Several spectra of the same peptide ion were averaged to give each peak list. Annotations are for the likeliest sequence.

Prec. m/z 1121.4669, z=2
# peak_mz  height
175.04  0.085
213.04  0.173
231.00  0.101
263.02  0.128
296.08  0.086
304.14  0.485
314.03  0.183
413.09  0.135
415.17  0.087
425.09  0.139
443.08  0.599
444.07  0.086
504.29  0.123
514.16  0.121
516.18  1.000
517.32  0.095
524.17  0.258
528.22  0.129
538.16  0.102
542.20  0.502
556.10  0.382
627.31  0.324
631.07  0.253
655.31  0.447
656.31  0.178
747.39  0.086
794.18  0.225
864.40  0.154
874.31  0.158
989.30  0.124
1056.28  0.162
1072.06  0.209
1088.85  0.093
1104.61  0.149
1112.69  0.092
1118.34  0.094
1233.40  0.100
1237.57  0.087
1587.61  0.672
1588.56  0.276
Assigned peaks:
175.04	y1 +R
304.14	y2 +E
516.18	y4 +PD
874.31	y7 +QDD
989.30	y8 +D
1118.34	y9 +E
1233.40	y10 +D
1587.61	y13 +PEQ
794.18	y13^2
1072.06	y18^2
413.09	b4
542.20	b5 +E
655.31	b6 +I
524.17	b5-H2O
864.40	b8-NH3
514.16	a5
627.31	a6
1112.69	prec-H2O^2
517.32	y4+i
656.31	b6+i
1588.56	y13+i
Possible identities:
1. VPDTEIPEQDEDQDDPDER, 99%
Chemical formula: C90H136N24O43
Calculated monoisotopic mass: 2240.9193 Da
Explained intensity: 65%
Bonds covered: 11 of 18
Protein match: Probable histone deacetylase 19 (P56521)
Residues: 394-412
Protein's organism: Zea mays

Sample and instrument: The sample is from Zea mays. Fragmentation mode: HCD. Expect fragment mass errors of up to 0.5 m/z.